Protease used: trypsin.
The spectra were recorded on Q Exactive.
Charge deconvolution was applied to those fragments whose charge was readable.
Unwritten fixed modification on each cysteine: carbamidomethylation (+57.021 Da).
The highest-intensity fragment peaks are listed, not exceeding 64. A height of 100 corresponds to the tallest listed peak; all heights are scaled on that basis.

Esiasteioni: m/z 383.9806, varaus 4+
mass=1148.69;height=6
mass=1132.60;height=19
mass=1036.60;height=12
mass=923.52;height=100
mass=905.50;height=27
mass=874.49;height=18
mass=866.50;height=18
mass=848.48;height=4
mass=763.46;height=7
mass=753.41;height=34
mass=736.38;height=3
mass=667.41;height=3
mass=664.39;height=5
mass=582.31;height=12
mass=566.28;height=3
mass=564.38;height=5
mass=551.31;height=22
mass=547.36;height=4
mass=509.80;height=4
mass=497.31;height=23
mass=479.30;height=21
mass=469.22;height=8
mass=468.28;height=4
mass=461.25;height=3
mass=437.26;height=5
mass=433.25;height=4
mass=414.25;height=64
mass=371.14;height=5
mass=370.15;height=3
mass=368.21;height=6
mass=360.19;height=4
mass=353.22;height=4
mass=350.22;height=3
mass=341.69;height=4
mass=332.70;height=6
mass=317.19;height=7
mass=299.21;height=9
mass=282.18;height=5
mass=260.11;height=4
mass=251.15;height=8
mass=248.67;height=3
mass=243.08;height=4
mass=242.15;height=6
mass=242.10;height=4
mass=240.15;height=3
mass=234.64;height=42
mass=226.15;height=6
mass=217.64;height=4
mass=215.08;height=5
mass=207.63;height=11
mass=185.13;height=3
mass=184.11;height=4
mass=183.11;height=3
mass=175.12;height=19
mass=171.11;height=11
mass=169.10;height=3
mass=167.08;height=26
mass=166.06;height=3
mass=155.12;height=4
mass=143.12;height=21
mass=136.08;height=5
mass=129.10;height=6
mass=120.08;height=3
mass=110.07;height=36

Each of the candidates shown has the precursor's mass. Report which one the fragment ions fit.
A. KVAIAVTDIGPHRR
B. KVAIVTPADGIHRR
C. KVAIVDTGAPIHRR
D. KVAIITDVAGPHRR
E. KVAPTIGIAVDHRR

It is E, KVAPTIGIAVDHRR. How many b and y ions does each candidate match? 4 for A, 6 for B, 4 for C, 4 for D and 11 for E.

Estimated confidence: 0.99
Peak labels:
* 110.07 = immonium H
* 143.12 = internal VA-CO
* 169.10 = internal AP
* 171.11 = internal VA
* 175.12 = y1
* 185.13 = internal IA
* 234.64 = y3++
* 240.15 = b5-H2O++
* 242.15 = internal GIA
* 282.18 = b3-NH3
* 299.21 = b3
* 341.69 = y5++
* 368.21 = y6-H2O++
* 468.28 = y3
* 479.30 = b5-H2O
* 497.31 = b5
* 509.80 = y9-H2O++
* 566.28 = y4-NH3
* 667.41 = b7
* 736.38 = y6-NH3
* 753.41 = y6
* 848.48 = y7-H2O
* 866.50 = y7
* 905.50 = y8-H2O
* 923.52 = y8
* 1036.60 = y9